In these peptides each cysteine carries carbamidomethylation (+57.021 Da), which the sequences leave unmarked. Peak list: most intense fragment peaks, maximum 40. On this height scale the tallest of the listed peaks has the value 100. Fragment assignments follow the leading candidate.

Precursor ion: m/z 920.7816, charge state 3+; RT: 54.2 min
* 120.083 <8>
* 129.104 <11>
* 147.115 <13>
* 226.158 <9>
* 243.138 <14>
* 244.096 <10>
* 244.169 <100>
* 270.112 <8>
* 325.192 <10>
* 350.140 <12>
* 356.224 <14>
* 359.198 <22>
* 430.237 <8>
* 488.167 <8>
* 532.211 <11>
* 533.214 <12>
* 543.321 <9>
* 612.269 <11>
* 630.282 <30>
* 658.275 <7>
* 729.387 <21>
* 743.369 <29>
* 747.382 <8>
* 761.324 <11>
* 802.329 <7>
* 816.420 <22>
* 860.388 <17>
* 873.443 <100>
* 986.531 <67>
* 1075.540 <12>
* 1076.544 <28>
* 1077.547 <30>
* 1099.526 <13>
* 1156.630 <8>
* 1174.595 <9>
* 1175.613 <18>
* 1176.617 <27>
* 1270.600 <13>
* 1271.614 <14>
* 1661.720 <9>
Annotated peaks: 129.104 a2; 147.115 y1; 226.158 y2-18; 243.138 int. EL; 244.096 int. GGE; 244.169 y2; 325.192 b4-18; 359.198 y3; 430.237 y4; 543.321 y5; 729.387 y7; 761.324 b7; 816.420 y8; 860.388 b8; 873.443 y9; 986.531 y10; 1099.526 b11-18; 1156.630 y12; 1661.720 b17
Top hit: GVSVECEVGSIGGEEDGIIGSGELADPK
Assignment confidence: 90%
Formula: C114H186N30O47S
Monoisotopic mass: 2759.2807 Da
Precursor error: +15.3 ppm
Matched intensity: 60%
Bond coverage: 13 of 27
From protein: Fructose-1,6-bisphosphate aldolase, class II (fba, A0A2R7ZQQ4)
Protein positions: 130-157
Order taken from the database: G1-E7, G9-D16, G22-E23

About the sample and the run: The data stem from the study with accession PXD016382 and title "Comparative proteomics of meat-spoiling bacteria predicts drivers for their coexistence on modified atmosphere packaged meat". Recorded for this sample: material: bacterial cells; medium: meat simulation medium; time: exponential growth phase. The peptides come from proteins digested with trypsin. These are HCD spectra acquired on Q Exactive HF-X.